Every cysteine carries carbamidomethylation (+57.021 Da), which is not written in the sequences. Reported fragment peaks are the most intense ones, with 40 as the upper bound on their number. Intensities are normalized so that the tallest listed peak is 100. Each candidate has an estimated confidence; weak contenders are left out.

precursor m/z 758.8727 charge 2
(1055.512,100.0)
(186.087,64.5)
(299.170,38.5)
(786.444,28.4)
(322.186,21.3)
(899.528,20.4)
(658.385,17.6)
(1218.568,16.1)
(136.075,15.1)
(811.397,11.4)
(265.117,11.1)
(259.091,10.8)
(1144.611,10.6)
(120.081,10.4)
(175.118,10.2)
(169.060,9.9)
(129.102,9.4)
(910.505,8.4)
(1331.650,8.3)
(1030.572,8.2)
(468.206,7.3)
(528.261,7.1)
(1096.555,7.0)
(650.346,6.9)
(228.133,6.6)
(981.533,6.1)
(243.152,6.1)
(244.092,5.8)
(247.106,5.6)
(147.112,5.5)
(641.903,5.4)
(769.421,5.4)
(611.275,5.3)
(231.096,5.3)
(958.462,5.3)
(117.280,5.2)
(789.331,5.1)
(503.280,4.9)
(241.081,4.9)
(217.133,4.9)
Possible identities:
1. GQLYPFSLSSDFR - 0.99
Formula: C70H101N17O21
Neutral mass: 1515.731 Da
Order not shown by the fragments: G1-Q2, S7-L8, S9-D11
Marked peaks: 175.118 [y1 +R] | 322.186 [y2 +F] | 611.275 [y5 +SSD] | 811.397 [y7 +SL] | 958.462 [y8 +F] | 1055.512 [y9 +P] | 528.261 [y9^2] | 1218.568 [y10 +Y] | 1331.650 [y11 +L] | 186.087 [b2 +GQ] | 299.170 [b3 +L] | 169.060 [b2-NH3] | 120.081 [imm. F] | 136.075 [imm. Y]

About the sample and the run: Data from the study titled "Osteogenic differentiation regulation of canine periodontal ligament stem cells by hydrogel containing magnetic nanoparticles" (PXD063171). Taxon: Canis lupus lupus. Experimental condition: material: periodontal ligament stem cells. Digestion enzyme: trypsin. MS/MS acquired on Q Exactive.